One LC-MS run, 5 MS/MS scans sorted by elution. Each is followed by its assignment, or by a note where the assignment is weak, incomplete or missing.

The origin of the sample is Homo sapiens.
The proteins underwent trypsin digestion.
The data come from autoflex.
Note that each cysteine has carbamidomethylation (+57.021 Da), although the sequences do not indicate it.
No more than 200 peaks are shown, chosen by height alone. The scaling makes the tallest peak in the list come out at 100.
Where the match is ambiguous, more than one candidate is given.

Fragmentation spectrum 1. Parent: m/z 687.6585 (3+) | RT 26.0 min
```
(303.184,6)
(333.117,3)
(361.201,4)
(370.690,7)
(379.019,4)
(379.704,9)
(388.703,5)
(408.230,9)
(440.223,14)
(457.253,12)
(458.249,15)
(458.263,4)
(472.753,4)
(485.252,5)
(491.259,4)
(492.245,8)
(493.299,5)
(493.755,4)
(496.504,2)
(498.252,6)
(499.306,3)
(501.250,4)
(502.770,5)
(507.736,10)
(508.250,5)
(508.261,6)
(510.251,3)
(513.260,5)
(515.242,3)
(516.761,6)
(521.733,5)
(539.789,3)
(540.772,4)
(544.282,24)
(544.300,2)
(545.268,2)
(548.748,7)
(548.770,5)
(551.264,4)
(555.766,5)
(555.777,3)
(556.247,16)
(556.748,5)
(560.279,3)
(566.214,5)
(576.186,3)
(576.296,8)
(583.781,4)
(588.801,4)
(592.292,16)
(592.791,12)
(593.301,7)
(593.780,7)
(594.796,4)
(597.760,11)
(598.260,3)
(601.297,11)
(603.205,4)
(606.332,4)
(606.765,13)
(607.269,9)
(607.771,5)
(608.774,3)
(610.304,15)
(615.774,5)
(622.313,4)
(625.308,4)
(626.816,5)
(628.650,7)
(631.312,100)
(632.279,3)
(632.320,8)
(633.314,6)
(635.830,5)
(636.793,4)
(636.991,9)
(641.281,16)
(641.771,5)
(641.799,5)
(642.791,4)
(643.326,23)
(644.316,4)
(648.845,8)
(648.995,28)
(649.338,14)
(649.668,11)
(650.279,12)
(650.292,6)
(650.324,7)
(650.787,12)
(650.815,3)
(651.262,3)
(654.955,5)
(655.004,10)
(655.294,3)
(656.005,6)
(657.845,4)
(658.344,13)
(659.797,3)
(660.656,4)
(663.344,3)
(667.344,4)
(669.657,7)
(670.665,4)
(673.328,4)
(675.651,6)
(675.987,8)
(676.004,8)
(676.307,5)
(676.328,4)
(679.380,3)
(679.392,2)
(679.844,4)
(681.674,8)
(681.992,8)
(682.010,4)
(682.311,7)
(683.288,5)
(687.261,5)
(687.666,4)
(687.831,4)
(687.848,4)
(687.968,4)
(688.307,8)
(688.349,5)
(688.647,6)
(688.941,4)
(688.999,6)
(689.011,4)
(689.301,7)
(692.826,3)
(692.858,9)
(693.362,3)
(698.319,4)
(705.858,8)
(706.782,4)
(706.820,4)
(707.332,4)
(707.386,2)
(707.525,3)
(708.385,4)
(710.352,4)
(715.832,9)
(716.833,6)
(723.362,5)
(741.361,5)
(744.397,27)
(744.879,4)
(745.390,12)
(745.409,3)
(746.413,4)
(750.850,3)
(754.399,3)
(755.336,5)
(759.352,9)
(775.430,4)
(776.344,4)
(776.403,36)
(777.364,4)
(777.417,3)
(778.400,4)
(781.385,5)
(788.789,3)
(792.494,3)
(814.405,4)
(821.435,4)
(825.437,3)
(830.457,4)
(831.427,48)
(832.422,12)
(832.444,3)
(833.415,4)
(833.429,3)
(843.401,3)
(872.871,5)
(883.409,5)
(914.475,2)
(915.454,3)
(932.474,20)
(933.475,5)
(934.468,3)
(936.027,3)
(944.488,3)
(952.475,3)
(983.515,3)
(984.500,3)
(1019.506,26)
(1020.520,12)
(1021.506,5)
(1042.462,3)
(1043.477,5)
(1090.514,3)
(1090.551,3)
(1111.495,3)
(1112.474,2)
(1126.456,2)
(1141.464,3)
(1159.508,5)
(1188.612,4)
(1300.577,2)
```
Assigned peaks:
* 457.253 = y4
* 544.282 = y5 +S
* 631.312 = y6 +S
* 744.397 = y7 +L
* 831.427 = y8 +S
* 932.474 = y9 +T
* 1019.506 = y10 +S
* 510.251 = y10^2
* 1090.551 = y11 +A
* 408.230 = b4
* 606.332 = b6 +PT
* 707.386 = b7 +T
* 1042.462 = b10 +S(ph)PA
* 521.733 = b10^2
* 615.774 = b12^2 +ST
* 715.832 = b14^2 +SL
* 759.352 = b15^2 +S
* 440.223 = y4-NH3
* 814.405 = y8-NH3
* 914.475 = y9-H2O
* 915.454 = y9-NH3
* 501.250 = y10-H2O^2
* 776.403 = b8-H3PO4
* 388.703 = b8-H3PO4^2
* 944.488 = b10-H3PO4
* 472.753 = b10-H3PO4^2
* 1111.495 = b11-H2O
* 1112.474 = b11-NH3
* 556.247 = b11-H2O^2
* 606.765 = b12-H2O^2
* 610.304 = b13-H3PO4^2
* 650.292 = b13-H2O^2
* 706.820 = b14-H2O^2
* 710.352 = b15-H3PO4^2
* 655.004 = parent-H3PO4^3
* 681.992 = parent-NH3^3
* 556.748 = b11-H2O^2+i
* 607.269 = b12-H2O^2+i
* 607.771 = b12-H2O^2+2i
* 632.320 = y6+i
* 933.475 = y9+i
Hits:
1. RPPGPTTS(ph)PASTSLSSPGQR [fair]
2. RPPGPTT(ph)SPASTSLSSPGQR [speculative]
The doubt is over which residue is modified.
From protein: 1-phosphatidylinositol 4,5-bisphosphate phosphodiesterase beta-3 (PLCB3, Q01970)
Location: 919-938
Species: Homo sapiens
Neutral mass: 2059.954 Da

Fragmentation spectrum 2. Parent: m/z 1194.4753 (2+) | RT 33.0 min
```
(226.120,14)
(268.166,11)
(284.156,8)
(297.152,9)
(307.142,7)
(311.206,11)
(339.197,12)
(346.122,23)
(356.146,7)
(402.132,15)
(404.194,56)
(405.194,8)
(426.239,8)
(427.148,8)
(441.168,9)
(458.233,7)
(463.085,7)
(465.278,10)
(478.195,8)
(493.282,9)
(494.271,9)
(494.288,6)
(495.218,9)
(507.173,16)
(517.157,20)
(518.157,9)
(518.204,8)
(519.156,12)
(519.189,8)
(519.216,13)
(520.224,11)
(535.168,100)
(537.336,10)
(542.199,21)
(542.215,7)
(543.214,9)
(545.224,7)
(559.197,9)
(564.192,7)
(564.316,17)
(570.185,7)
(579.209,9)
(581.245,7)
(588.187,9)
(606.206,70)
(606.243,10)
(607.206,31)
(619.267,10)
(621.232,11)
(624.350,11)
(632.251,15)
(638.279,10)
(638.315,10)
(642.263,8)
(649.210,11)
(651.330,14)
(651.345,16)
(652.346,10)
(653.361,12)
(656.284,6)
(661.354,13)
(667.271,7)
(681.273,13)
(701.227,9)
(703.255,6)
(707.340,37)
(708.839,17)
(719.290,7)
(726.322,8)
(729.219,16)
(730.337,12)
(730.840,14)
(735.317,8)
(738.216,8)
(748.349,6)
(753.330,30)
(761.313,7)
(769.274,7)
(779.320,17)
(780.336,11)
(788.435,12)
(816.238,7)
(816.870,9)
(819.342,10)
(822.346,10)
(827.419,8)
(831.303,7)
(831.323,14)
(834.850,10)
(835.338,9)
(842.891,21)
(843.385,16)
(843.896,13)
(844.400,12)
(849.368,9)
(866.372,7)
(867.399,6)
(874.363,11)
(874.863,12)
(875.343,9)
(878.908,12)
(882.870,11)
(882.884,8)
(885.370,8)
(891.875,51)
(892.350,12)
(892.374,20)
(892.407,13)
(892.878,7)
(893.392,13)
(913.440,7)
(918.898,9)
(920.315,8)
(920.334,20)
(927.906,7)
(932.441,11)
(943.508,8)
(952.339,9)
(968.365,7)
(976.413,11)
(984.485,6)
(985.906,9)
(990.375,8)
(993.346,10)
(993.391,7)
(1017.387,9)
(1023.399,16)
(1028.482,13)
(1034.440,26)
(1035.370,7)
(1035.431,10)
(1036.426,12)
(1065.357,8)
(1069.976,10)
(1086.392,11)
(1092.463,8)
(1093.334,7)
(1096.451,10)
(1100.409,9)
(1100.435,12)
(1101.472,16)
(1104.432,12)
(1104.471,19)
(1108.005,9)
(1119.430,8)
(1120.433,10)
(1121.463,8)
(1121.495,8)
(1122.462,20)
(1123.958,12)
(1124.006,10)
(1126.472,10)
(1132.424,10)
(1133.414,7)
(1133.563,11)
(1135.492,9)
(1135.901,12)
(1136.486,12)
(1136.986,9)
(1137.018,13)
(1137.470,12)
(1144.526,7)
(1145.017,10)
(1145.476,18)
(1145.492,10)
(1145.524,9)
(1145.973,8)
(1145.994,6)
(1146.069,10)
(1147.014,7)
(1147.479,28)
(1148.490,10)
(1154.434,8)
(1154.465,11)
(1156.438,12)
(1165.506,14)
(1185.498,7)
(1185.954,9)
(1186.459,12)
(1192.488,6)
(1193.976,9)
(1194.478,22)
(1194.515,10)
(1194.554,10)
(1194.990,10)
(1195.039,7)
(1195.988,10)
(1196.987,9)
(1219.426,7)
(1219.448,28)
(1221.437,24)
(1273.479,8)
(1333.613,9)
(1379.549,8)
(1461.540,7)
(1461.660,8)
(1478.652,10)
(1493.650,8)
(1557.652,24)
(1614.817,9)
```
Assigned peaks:
* 307.142 = y2 +CK
* 404.194 = y3 +P
* 519.216 = y4 +D
* 656.284 = y5 +H
* 753.330 = y6 +P
* 920.334 = y7 +S(ph)
* 1035.370 = y8 +D
* 1132.424 = y9 +P
* 1219.448 = y10 +S
* 1557.652 = y14
* 779.320 = y14^2
* 891.875 = y16^2 +PQ
* 1035.431 = y19^2 +TDA
* 535.168 = b4
* 606.206 = b5 +A
* 703.255 = b6 +P
* 831.323 = b7 +Q
* 638.279 = y5-H2O
* 735.317 = y6-H2O
* 822.346 = y7-H3PO4
* 1034.440 = y9-H3PO4
* 1121.463 = y10-H3PO4
* 1192.488 = y11-H3PO4
* 730.337 = y14-H3PO4^2
* 842.891 = y16-H3PO4^2
* 882.870 = y16-H2O^2
* 356.146 = b3-CH4SO
* 402.132 = b3-H2O
* 517.157 = b4-H2O
* 588.187 = b5-H2O
* 968.365 = b9-NH3
* 507.173 = a4
* 1145.492 = parent-H3PO4^2
* 1185.954 = parent-NH3^2
* 1194.478 = parent^2
* 268.166 = internal PGL
* 297.152 = internal APQ
* 346.122 = internal ETD
* 564.316 = internal PQPGLA
* 729.219 = internal PDS(ph)PHD
* 405.194 = y3+i
* 518.157 = b4-H2O+i
* 607.206 = b5+i
* 730.840 = y14-H3PO4^2+i
* 843.385 = y16-H3PO4^2+i
* 892.374 = y16^2+i
* 892.878 = y16^2+2i
* 1145.994 = parent-H3PO4^2+i
* 1186.459 = parent-NH3^2+i
* 1194.990 = parent^2+i
Hits:
1. (ac)-M(ox)ETDAPQPGLASPDS(ph)PHDPCK [firm]
Calculated mass: 2386.9447 Da
Precursor error: -3.6 ppm
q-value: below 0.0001
From protein: RNA-binding protein Musashi homolog 1 (MSI1, O43347)
Location: 1-21
Species: Homo sapiens
Neutral mass: 2386.936 Da
Order taken from the database: M1-E2, T3-D4, P8-A11, C20-K21

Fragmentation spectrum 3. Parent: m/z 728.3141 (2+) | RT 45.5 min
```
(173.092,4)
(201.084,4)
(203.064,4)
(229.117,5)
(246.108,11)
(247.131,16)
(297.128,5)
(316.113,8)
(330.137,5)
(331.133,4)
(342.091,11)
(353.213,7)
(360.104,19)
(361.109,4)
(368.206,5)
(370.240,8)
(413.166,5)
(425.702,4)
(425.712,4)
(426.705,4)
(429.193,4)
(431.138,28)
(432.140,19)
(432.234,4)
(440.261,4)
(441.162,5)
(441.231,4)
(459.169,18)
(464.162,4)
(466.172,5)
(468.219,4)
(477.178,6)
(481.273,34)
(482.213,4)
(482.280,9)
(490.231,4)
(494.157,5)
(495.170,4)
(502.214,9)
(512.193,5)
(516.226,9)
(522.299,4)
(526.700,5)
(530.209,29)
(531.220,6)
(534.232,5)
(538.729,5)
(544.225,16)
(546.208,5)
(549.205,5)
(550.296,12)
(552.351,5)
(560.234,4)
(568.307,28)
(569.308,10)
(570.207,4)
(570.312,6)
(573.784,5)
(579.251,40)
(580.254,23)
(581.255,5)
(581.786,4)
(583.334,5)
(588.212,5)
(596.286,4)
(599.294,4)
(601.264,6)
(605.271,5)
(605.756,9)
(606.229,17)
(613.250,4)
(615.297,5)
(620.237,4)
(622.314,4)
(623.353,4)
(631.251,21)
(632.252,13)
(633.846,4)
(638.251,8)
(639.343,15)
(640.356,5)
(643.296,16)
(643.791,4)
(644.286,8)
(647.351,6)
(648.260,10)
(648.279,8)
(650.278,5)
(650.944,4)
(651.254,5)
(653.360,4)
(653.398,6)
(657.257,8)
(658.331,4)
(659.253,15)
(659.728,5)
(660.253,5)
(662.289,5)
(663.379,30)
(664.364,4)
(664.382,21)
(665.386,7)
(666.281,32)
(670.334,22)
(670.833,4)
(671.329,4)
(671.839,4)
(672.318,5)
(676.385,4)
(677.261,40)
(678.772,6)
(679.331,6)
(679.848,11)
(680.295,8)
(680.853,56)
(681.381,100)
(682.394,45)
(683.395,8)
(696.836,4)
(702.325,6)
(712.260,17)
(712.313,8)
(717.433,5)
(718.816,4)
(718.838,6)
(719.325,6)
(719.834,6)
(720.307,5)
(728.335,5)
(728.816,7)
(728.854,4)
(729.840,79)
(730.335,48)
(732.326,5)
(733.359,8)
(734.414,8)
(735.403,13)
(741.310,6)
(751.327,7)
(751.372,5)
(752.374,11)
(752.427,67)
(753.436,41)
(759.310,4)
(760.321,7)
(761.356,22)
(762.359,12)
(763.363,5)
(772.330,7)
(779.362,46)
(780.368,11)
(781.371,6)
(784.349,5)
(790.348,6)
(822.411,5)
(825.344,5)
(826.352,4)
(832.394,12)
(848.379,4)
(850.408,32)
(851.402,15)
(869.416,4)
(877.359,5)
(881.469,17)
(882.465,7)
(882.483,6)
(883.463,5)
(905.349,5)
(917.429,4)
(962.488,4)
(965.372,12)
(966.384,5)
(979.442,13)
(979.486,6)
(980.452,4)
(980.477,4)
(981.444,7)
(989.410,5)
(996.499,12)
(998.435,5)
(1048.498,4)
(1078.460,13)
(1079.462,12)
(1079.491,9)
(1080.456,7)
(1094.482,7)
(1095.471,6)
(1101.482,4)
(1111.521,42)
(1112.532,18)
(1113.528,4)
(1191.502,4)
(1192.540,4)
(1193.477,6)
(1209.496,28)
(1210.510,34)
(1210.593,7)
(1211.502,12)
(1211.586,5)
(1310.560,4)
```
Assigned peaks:
* 247.131 = y2 +VE
* 477.178 = y4 +DD
* 606.229 = y5 +E
* 677.261 = y6 +A
* 790.348 = y7 +L
* 877.359 = y8 +S
* 579.251 = b5
* 666.281 = b6 +S
* 779.362 = b7 +L
* 850.408 = b8 +A
* 979.442 = b9 +E
* 1094.482 = b10 +D
* 1209.496 = b11 +D
* 229.117 = y2-H2O
* 459.169 = y4-H2O
* 588.212 = y5-H2O
* 659.253 = y6-H2O
* 772.330 = y7-H2O
* 353.213 = b4-H3PO4
* 481.273 = b5-H3PO4
* 568.307 = b6-H3PO4
* 648.279 = b6-H2O
* 681.381 = b7-H3PO4
* 761.356 = b7-H2O
* 752.427 = b8-H3PO4
* 832.394 = b8-H2O
* 881.469 = b9-H3PO4
* 996.499 = b10-H3PO4
* 1111.521 = b11-H3PO4
* 1191.502 = b11-H2O
* 1210.593 = b12-H3PO4
* 751.372 = a7
* 822.411 = a8
* 679.331 = parent-H3PO4^2
* 316.113 = internal AED
* 342.091 = internal EDD-H2O
* 360.104 = internal EDD
* 431.138 = internal AEDD
* 361.109 = internal EDD+i
* 482.280 = b5-H3PO4+i
* 569.308 = b6-H3PO4+i
* 570.312 = b6-H3PO4+2i
* 580.254 = b5+i
* 581.255 = b5+2i
* 660.253 = y6-H2O+i
* 753.436 = b8-H3PO4+i
* 762.359 = b7-H2O+i
* 763.363 = b7-H2O+2i
* 780.368 = b7+i
* 781.371 = b7+2i
* 882.465 = b9-H3PO4+i
* 883.463 = b9-H3PO4+2i
* 980.452 = b9+i
* 1112.532 = b11-H3PO4+i
* 1113.528 = b11-H3PO4+2i
* 1210.510 = b11+i
* 1211.586 = b12-H3PO4+i
Hits:
1. IVS(ph)AQSLAEDDVE [firm]
Calculated mass: 1454.6178 Da
Precursor error: -2.8 ppm
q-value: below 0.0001
From protein: Mitochondrial import receptor subunit TOM20 homolog (TOMM20, Q15388)
Location: 133-145
Species: Homo sapiens
Neutral mass: 1454.614 Da
Order taken from the database: I1-Q5, V12-E13

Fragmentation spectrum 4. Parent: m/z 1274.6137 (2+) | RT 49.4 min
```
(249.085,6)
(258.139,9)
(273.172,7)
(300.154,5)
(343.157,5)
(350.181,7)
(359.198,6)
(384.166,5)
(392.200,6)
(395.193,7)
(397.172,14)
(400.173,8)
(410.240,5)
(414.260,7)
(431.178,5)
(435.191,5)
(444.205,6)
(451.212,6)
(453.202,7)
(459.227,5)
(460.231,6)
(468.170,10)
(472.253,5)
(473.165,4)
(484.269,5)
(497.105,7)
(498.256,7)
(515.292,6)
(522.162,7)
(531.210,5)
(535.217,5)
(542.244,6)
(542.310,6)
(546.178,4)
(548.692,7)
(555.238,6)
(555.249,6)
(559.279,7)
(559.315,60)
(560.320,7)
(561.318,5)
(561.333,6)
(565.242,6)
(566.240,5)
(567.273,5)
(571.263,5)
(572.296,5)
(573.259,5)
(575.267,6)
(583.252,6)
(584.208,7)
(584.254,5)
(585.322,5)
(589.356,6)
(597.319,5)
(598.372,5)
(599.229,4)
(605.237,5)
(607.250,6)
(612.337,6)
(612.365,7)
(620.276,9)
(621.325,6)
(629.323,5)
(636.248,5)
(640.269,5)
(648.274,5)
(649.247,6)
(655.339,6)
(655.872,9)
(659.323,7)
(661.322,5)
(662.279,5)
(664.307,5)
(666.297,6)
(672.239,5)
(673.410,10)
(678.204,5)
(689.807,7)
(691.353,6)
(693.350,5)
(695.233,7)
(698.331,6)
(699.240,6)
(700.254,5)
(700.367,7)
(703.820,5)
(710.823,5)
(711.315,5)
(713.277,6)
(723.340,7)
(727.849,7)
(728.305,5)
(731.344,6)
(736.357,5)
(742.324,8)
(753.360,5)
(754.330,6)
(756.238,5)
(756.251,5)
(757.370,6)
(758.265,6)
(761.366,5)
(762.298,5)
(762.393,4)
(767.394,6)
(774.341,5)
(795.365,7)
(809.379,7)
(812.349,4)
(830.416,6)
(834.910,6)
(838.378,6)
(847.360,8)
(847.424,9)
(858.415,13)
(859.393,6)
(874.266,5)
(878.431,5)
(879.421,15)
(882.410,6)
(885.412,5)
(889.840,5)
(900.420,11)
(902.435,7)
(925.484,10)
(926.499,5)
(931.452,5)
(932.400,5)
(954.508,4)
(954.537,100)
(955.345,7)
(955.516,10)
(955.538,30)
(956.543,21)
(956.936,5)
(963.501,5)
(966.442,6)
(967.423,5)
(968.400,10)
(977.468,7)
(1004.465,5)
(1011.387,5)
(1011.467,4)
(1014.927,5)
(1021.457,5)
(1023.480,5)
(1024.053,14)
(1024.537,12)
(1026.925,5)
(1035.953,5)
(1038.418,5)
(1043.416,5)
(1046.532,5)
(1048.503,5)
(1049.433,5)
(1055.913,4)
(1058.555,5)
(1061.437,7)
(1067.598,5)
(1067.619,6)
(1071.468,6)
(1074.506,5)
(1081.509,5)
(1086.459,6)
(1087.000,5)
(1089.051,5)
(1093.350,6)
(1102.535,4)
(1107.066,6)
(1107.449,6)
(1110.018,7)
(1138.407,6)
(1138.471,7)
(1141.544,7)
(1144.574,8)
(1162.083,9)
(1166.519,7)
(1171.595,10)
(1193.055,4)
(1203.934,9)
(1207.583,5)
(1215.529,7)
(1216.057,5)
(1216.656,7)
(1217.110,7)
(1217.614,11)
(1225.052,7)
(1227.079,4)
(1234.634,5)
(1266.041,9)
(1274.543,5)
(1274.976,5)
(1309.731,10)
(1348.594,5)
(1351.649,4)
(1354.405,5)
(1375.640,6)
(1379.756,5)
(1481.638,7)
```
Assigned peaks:
* 559.315 = y5
* 954.537 = y10
* 1067.619 = y11 +L
* 1379.756 = y15
* 925.484 = y21^2
* 1107.066 = y24^2 +S(ph)PV
* 699.240 = b6
* 756.251 = b7 +G
* 1011.387 = b10 +PGT
* 1141.544 = y25-H2O^2
* 812.349 = b9-H3PO4
* 1071.468 = b12-H3PO4
* 560.320 = y5+i
* 955.538 = y10+i
* 956.543 = y10+2i
Hits:
1. M(ox)TSS(ph)PVGPGTASAGPSLPGGALPTSVR [tentative]
2. M(ox)TS(ph)SPVGPGTASAGPSLPGGALPTSVR [speculative]
The doubt is over which residue is modified.
Neutral mass: 2547.213 Da

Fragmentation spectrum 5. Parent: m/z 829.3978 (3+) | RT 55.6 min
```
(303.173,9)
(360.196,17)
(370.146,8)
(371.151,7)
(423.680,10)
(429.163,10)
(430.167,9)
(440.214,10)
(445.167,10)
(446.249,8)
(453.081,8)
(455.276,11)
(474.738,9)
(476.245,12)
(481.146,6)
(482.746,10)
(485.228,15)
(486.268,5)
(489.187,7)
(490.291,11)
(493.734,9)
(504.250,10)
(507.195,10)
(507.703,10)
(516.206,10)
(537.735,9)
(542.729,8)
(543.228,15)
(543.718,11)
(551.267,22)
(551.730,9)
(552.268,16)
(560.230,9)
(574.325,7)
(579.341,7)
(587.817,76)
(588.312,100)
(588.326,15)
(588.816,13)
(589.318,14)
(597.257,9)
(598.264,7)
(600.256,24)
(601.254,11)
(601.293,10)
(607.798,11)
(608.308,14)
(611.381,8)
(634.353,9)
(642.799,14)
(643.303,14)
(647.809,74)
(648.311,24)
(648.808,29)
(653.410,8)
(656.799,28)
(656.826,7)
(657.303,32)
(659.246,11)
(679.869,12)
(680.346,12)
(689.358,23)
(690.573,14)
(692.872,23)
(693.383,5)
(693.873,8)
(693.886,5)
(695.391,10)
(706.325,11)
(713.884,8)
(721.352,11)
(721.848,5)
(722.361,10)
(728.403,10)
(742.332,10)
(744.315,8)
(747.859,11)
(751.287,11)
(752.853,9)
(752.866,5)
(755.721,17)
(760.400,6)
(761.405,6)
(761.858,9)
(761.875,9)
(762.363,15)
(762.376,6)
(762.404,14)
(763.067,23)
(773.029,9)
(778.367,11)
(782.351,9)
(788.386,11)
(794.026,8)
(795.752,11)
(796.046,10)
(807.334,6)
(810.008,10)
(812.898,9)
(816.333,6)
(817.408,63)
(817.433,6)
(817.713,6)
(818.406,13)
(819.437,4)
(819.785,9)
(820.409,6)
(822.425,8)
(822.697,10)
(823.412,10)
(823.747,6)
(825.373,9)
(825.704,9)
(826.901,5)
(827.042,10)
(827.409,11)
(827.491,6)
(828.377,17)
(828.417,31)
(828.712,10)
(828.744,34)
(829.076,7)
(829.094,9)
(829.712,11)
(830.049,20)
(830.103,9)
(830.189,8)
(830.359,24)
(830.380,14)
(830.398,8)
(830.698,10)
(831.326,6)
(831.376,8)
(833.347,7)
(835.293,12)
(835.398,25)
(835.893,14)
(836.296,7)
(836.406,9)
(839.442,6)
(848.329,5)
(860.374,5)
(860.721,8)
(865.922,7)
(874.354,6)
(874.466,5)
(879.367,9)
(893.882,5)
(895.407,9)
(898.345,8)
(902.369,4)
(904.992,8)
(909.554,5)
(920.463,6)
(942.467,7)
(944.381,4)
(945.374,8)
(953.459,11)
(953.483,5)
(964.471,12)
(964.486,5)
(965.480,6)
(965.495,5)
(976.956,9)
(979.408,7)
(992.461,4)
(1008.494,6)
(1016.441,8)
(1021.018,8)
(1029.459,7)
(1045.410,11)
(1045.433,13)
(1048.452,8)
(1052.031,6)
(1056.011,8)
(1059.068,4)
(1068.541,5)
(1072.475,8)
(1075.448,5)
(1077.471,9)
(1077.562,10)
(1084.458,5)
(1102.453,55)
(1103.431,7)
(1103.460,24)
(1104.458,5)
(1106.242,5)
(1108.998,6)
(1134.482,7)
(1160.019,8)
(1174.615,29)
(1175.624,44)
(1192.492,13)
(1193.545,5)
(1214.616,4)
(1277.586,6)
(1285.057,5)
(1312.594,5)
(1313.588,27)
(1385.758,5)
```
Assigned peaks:
* 303.173 = y2 +QR
* 360.196 = y3 +G
* 574.325 = y5 +TI
* 689.358 = y6 +D
* 760.400 = y7 +A
* 817.408 = y8 +G
* 964.471 = y9 +F
* 482.746 = y9^2
* 1077.562 = y10 +L
* 1174.615 = y11 +P
* 587.817 = y11^2
* 692.872 = y13^2 +PI
* 728.403 = y14^2 +A
* 944.381 = b8
* 516.206 = b9^2 +S
* 1102.453 = b10 +A
* 551.730 = b10^2
* 600.256 = b11^2 +P
* 1312.594 = b12 +I
* 656.799 = b12^2
* 761.875 = b14^2 +PL
* 835.398 = b15^2 +F
* 1052.031 = y21-H3PO4^2
* 507.703 = b9-NH3^2
* 1084.458 = b10-H2O
* 542.729 = b10-H2O^2
* 543.228 = b10-NH3^2
* 551.267 = b11-H3PO4^2
* 1214.616 = b12-H3PO4
* 607.798 = b12-H3PO4^2
* 752.853 = b14-H2O^2
* 826.901 = b15-NH3^2
* 823.412 = parent-H2O^3
* 486.268 = internal PLFGA
* 601.293 = internal PLFGAD
* 657.303 = b12^2+i
* 761.405 = y7+i
* 762.376 = b14^2+i
* 818.406 = y8+i
* 823.747 = parent-H2O^3+i
* 835.893 = b15^2+i
* 965.480 = y9+i
* 1103.460 = b10+i
* 1104.458 = b10+2i
Hits:
1. REPES(ph)PPASAPIPLFGADTIGQR [fair]
2. REPESPPAS(ph)APIPLFGADTIGQR [speculative]
The doubt is over which residue is modified.
From protein: Tetratricopeptide repeat protein 28 (TTC28, Q96AY4)
Location: 24-46
Species: Homo sapiens
Neutral mass: 2485.172 Da